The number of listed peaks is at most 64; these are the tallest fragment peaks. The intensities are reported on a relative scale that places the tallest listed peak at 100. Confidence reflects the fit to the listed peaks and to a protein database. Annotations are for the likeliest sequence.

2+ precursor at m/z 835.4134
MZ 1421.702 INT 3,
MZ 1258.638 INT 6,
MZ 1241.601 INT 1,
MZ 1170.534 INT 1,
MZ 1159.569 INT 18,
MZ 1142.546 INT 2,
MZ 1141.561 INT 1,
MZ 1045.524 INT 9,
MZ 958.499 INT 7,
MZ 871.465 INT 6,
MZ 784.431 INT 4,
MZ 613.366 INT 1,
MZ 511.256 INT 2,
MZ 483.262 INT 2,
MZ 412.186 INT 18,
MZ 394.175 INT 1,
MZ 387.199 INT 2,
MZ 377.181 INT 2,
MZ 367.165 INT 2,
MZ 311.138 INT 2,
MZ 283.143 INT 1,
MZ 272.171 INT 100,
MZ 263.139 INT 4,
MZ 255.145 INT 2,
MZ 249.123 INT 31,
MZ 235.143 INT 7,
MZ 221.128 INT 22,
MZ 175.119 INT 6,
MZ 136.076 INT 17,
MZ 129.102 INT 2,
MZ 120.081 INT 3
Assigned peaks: 175.119 -> y(1); 272.171 -> y(2); 387.199 -> y(3); 613.366 -> y(5); 784.431 -> y(7); 871.465 -> y(8); 958.499 -> y(9); 1045.524 -> y(10); 1159.569 -> y(11); 1258.638 -> y(12); 1421.702 -> y(13); 249.123 -> b(2); 412.186 -> b(3); 511.256 -> b(4); 1170.534 -> b(11); 255.145 -> y(2)-NH3; 1141.561 -> y(11)-H2O; 1142.546 -> y(11)-NH3; 1241.601 -> y(12)-NH3; 394.175 -> b(3)-H2O; 221.128 -> a(2); 483.262 -> a(4); 235.143 -> YV-CO internal; 263.139 -> YV internal; 283.143 -> FY-CO internal; 311.138 -> FY internal; 377.181 -> YVN internal; 120.081 -> imm(F); 136.076 -> imm(Y)
Top candidate: TFYVNSSSGNILDPR (confidence 0.99)
Formula: C73H112N20O25; Precursor error: +0.9 ppm; Share of listed intensity explained: 99%; Cleavages seen: 12 of 14; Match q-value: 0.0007; Stretches of unproven order: T1-F2, G9-N10

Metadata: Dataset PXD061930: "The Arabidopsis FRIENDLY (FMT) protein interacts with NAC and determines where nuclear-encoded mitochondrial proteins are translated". The sample derives from Arabidopsis thaliana. The sample: material: seedlings; time: 8 days growth, 6 h biotin labelling; medium: liquid medium; extract: streptavidin-purified biotinylated proteins, on-bead trypsin digest. The proteins were cleaved with trypsin. Spectrometer: Q Exactive Plus.